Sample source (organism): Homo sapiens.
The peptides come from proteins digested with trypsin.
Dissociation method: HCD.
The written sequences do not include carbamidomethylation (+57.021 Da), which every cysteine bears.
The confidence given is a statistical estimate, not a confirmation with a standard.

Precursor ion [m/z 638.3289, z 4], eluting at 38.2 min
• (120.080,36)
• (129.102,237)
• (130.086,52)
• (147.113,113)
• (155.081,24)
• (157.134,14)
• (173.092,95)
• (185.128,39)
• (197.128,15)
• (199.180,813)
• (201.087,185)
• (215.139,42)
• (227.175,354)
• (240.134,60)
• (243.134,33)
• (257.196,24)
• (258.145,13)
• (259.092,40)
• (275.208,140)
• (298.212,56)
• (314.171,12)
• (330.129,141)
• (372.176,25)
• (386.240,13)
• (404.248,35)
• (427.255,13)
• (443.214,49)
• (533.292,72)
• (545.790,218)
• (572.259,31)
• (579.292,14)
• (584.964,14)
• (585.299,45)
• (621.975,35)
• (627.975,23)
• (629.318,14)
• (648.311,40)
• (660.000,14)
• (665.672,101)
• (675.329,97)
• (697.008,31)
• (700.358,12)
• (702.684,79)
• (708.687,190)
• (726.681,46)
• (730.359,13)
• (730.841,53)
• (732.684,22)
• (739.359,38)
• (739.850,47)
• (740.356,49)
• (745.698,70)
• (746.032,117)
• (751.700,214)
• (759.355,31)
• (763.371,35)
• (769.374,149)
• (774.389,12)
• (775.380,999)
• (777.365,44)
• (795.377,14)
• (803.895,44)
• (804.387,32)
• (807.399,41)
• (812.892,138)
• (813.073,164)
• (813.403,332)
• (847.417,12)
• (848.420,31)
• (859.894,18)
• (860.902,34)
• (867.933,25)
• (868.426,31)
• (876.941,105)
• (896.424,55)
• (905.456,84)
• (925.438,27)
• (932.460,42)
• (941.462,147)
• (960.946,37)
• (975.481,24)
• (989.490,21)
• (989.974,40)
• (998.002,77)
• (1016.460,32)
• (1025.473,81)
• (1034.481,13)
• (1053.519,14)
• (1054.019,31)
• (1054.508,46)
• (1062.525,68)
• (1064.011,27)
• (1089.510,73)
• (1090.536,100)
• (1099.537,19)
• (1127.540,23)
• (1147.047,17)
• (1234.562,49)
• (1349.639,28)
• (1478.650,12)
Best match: LLAEEIEKFQGSDGKKEDEEKK
Conf.: 99%
Mods: none
Mass error: +0.2 ppm
Share of listed intensity explained: 76%
Species: Homo sapiens
Measured neutral mass: 2549.286 Da
Ion assignments:
120.080  F immonium
129.102  y1-H2O
130.086  y1-NH3
147.113  y1
157.134  int LA-CO
173.092  int AE-CO
185.128  int LA
199.180  a2
201.087  int AE
215.139  int EI-CO
227.175  b2
243.134  int EI
257.196  y2-H2O
258.145  y4-H2O^2
259.092  int EE
275.208  y2
298.212  b3
314.171  int LAE
330.129  int AEE
372.176  int EEI
386.240  y3-H2O
404.248  y3
427.255  b4
443.214  int LAEE
533.292  y4
545.790  y9^2
584.964  y15^3
627.975  y16^3
665.672  y17^3
675.329  y12^2
708.687  y18^3
730.359  y13-H2O^2
730.841  y13-NH3^2
739.359  y13^2
751.700  y19^3
775.380  y20^3
777.365  y6
803.895  y14-H2O^2
804.387  y14-NH3^2
812.892  y14^2
813.073  y21^3
813.403  y21^3 13C
867.933  y15-H2O^2
868.426  y15-NH3^2
876.941  y15^2
905.456  y7
932.460  y16-H2O^2
941.462  y16^2
989.490  y17-NH3^2
998.002  y17^2
1053.519  y18-H2O^2
1054.019  y18-NH3^2
1062.525  y18^2